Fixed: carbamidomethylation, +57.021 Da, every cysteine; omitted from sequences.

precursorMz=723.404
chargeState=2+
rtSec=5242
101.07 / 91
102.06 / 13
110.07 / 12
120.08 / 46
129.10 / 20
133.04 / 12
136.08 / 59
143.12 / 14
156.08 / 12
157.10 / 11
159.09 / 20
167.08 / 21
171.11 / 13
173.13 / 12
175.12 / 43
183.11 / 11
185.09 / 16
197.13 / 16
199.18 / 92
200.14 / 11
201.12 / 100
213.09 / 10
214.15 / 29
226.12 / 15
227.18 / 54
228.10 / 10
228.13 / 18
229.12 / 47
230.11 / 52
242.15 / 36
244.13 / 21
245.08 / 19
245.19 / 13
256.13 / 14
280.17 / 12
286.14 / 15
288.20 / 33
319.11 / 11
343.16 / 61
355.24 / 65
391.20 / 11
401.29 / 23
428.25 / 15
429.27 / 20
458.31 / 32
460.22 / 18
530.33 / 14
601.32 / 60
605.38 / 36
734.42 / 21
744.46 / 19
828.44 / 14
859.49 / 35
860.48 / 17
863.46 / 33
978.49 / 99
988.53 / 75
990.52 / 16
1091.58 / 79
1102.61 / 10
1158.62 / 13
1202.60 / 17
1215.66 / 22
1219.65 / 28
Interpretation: LLQIDEEFGILR
Chance of being right: 0.99
Modified residues: none
Molecular formula: C66H108N16O20
Share of listed intensity explained: 57%
Backbone bonds with an ion: 10 of 11
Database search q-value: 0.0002
Measured neutral mass: 1444.793 Da
Annotated peaks:
int. ID-CO 201.12
y8 978.49
a2 199.18
imm(Q) 101.07
y9 1091.58
b3 355.24
y10-H2O++ 601.32
b2 227.18
int. ID 229.12
imm(F) 120.08
y1 175.12
int. LQ 242.15
y5 605.38
y7 863.46
y2 288.20
y4 458.31
int. LQ-CO 214.15
y3 401.29
y6 734.42
int. DE 245.08
y10-NH3 1202.60
int. GI-CO 143.12
int. GI 171.11
imm(E) 102.06

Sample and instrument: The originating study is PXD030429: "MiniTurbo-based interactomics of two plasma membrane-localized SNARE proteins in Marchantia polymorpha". Sample: Marchantia polymorpha. enzyme=trypsin. Peptides were fragmented with HCD and the spectra were recorded on Q Exactive.